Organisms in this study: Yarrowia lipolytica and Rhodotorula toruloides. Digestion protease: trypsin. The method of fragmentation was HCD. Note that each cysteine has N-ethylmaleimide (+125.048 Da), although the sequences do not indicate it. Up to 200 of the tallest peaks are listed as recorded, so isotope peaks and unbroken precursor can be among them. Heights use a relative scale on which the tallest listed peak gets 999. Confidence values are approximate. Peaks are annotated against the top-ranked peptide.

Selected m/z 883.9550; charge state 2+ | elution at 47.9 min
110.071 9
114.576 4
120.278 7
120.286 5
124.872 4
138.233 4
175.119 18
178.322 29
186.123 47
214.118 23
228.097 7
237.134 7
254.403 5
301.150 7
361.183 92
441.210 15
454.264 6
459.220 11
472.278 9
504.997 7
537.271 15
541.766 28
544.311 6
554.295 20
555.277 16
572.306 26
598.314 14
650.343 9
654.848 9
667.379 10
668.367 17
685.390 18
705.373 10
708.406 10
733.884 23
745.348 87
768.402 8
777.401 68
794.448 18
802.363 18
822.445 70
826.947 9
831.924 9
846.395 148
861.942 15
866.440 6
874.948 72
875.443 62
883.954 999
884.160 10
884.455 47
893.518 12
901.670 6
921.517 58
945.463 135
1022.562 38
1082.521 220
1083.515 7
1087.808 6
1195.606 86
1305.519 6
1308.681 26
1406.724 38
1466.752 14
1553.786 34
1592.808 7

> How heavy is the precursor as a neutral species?
First m/z − 1.00728, then × 2: 1765.895 Da.

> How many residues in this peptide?
Peptide length = 17 residues.

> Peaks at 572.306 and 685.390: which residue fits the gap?
Subtraction gives 113.084, which matches the residue mass of leucine or isoleucine (L/I) (113.084).

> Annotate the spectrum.
175.119 y1; 361.183 y3; 745.348 y7; 846.395 y8; 945.463 y9; 1082.521 y10; 541.766 y10^2+; 1195.606 y11; 598.314 y11^2+; 1308.681 y12; 654.848 y12^2+; 705.373 y13^2+; 1466.752 y14; 733.884 y14^2+; 1553.786 y15; 777.401 y15^2+; 214.118 b2; 301.150 b3; 459.220 b5; 572.306 b6; 685.390 b7; 822.445 b8; 921.517 b9; 1022.562 b10; 1406.724 b14; 1592.808 b16; 768.402 y15-18^2+; 441.210 b5-18; 554.295 b6-18; 555.277 b6-17; 667.379 b7-18; 668.367 b7-17; 186.123 a2; 544.311 a6; 794.448 a8; 893.518 a9; 874.948 p-18^2+; 883.954 p^2+; 237.134 int(HV); 110.071 imm(H); 875.443 p-18^2+ M+1; 884.455 p^2+ M+1; 1083.515 y10 M+1

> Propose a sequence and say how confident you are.
#1 NVSGTLLHVTPTADGER	0.99

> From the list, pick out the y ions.
y1, y3, y7, y8, y9, y10, y11, y12, y13, y14 and y15.